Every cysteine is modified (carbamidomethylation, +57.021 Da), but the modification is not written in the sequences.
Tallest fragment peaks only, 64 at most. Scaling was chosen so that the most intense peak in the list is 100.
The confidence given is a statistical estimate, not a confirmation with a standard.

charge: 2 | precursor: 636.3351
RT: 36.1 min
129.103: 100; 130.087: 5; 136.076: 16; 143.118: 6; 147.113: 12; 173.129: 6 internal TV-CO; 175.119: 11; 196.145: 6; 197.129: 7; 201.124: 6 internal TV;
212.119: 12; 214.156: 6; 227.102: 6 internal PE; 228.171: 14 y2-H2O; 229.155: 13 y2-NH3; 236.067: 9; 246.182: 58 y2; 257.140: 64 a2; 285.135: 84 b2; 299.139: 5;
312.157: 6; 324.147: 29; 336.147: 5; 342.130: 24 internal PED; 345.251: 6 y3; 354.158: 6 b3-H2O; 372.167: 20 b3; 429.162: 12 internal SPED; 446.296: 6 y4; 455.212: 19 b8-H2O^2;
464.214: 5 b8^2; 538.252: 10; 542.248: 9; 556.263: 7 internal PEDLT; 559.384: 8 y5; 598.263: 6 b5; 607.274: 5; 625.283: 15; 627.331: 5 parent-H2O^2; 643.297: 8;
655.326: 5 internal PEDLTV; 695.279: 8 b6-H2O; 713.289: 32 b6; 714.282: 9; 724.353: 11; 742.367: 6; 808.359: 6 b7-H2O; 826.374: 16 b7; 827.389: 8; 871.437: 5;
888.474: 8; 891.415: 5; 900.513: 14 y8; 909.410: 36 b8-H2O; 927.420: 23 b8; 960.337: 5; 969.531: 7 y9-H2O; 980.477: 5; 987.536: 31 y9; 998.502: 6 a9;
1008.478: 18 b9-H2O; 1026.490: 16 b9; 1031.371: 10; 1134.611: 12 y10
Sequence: HFSPEDLTVKV (99%)
Mods: none | Calculated monoisotopic mass: 1270.6558 Da | Explained intensity: 63% | Bonds covered: 8 of 10 | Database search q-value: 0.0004 | Protein: Alpha-crystallin A chain (CRYAA, P02489) | Residues: 79-89 | Precursor neutral mass: 1270.656 Da | Specificity: one end was not made by the enzyme

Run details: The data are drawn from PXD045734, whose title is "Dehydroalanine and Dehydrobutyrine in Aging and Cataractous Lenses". Sample source (organism): Homo sapiens. Sample conditions: material: lens fiber cells; extract: urea-insoluble fraction. Proteolysis was carried out with trypsin. Recorded with HCD fragmentation (instrument: Q Exactive).